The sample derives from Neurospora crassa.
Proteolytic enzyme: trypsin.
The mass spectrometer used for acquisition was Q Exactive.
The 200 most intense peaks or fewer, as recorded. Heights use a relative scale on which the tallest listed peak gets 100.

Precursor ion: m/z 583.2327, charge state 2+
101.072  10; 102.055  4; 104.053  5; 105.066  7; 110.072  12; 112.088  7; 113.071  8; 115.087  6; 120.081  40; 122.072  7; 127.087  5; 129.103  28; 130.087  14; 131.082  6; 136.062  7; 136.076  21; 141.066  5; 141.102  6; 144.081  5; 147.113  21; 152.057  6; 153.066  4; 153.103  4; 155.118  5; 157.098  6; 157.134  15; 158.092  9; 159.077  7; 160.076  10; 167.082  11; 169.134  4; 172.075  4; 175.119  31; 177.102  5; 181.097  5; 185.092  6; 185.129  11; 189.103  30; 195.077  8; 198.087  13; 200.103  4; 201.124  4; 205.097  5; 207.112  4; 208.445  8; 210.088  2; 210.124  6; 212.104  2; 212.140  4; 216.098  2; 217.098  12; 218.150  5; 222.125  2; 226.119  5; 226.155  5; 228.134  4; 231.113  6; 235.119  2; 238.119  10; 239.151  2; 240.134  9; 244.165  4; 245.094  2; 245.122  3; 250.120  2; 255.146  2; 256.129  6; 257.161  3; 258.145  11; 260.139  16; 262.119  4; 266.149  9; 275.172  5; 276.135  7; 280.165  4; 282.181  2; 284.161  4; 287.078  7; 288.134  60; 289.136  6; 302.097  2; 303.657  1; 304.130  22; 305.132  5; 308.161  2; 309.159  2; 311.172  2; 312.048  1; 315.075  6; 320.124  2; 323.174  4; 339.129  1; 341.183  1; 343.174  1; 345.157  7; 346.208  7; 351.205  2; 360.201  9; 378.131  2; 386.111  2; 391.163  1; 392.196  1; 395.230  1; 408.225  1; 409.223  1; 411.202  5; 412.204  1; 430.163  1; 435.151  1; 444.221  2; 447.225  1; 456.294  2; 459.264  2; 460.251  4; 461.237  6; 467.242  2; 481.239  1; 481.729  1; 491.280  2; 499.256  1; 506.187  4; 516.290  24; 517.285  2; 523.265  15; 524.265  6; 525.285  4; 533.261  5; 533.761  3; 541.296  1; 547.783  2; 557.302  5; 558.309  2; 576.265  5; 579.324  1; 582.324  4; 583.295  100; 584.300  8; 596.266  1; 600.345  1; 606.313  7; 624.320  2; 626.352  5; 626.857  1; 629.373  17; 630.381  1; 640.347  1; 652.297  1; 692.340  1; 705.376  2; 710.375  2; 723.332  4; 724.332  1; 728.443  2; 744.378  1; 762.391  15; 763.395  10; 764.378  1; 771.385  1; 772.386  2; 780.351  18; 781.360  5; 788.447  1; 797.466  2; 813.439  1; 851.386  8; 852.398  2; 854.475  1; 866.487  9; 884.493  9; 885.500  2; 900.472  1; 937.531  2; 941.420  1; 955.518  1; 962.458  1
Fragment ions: 288.134 b(3)-H3PO4; 120.081 Imm-F; 129.103 y(1)-H2O; 147.113 y(1); 780.351 y(7); 130.087 y(1)-NH3; 217.098 b(2)-H3PO4; 258.145 y(2)-NH3; 101.072 Imm-Q; 851.386 y(8); 346.208 y(3); 345.157 b(4)-H3PO4; 287.078 a(2); 276.135 int FAG; 461.237 y(4); 289.136 b(3)-H3PO4 iso1; 315.075 b(2); 576.265 y(5); 781.360 y(7) iso1; 275.172 y(2); 723.332 y(6); 257.161 y(2)-H2O; 386.111 b(3); 320.124 int GFD; 378.131 int FDD; 302.097 int DDA; 435.151 int GFDD; 724.332 y(6) iso1; 391.163 int AGFD
Call: S(ph)FAGFDDAQK
Match confidence: firm
Mass error: +1.7 ppm
Cleavages seen: 8 of 9
Protein: Nuclear segregation protein (NCU05304, Q7S8Z6)
Residues: 163-172
Species: Neurospora crassa
Neutral mass: 1164.451 Da
Stretches of unproven order: S1-F2